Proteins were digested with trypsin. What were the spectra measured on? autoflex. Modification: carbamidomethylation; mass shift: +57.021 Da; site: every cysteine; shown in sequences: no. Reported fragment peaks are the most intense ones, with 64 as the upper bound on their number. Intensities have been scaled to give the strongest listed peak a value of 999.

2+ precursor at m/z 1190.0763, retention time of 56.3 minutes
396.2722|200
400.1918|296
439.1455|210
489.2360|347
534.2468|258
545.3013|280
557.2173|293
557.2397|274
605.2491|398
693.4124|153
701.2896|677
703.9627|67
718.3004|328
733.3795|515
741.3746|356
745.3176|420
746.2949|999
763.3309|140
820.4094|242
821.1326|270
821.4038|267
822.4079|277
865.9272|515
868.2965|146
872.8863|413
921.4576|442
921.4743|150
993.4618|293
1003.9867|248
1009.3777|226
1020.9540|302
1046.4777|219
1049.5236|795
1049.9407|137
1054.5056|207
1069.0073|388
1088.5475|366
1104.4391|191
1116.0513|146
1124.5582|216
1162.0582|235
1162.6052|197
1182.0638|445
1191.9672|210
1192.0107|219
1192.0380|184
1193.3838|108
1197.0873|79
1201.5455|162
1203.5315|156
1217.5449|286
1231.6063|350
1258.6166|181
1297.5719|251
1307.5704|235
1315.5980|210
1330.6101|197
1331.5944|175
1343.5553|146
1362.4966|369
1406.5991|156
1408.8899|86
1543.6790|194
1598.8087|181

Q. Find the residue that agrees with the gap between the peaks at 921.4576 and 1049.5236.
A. Measured gap 128.0660 versus residue mass 128.0586: a match to glutamine (Q).

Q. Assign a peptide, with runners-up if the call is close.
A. MLSETSNPEDLIQTSSTEQLR - confident, 99%

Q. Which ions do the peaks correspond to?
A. 545.3013 = y4, 733.3795 = y6, 745.3176 = b7-H2O, 746.2949 = b7-NH3, 763.3309 = b7, 820.4094 = y7, 865.9272 = y15++, 921.4576 = y8, 1049.5236 = y9, 1104.4391 = b10, 1116.0513 = y20-NH3++, 1124.5582 = y20++, 1162.6052 = y10, 1217.5449 = b11, 1330.6101 = b12, 1598.8087 = y14-H2O

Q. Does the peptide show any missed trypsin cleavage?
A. None present.

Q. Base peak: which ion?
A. The identity of the m/z 746.2949 peak is b7-NH3: the first 7 residues (MLSETSN), charge 1+ after loss of ammonia.